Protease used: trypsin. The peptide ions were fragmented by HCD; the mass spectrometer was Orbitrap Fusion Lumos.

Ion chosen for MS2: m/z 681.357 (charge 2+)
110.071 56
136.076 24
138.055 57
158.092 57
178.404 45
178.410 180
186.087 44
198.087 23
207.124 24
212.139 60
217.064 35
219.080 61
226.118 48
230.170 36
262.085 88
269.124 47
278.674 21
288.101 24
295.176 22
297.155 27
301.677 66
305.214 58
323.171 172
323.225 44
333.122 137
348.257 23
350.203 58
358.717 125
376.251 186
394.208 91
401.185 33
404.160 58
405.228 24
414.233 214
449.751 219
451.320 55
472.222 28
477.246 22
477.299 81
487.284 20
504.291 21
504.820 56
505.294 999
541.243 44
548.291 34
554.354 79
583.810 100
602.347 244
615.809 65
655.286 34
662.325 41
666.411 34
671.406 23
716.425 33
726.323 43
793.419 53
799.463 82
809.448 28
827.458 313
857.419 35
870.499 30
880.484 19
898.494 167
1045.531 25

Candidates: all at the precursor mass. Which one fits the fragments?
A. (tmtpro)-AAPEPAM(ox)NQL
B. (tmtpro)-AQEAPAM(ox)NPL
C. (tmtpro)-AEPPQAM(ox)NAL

(tmtpro)-AEPPQAM(ox)NAL, candidate C. The b and y ions that match come to 1 for A, 1 for B and 7 for C.

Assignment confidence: high, 99%
Ion assignments: 158.092 = internal-NA-28; 186.087 = internal-NA; 219.080 = internal-AM(ox); 226.118 = internal-PQ; 262.085 = internal-M(ox)N; 297.155 = internal-PQA; 305.214 = cleaved tag; 323.171 = internal-PPQ; 333.122 = internal-AM(ox)N; 348.257 = a1; 376.251 = b1; 394.208 = internal-PPQA; 404.160 = internal-AM(ox)NA; 477.299 = a2; 487.284 = b2-18; 505.294 = b2; 541.243 = internal-PPQAM(ox); 602.347 = b3; 655.286 = internal-PPQAM(ox)N; 793.419 = y8-64; 799.463 = a5; 809.448 = b5-18; 827.458 = b5; 857.419 = y8; 870.499 = a6; 880.484 = b6-18; 898.494 = b6; 1045.531 = b7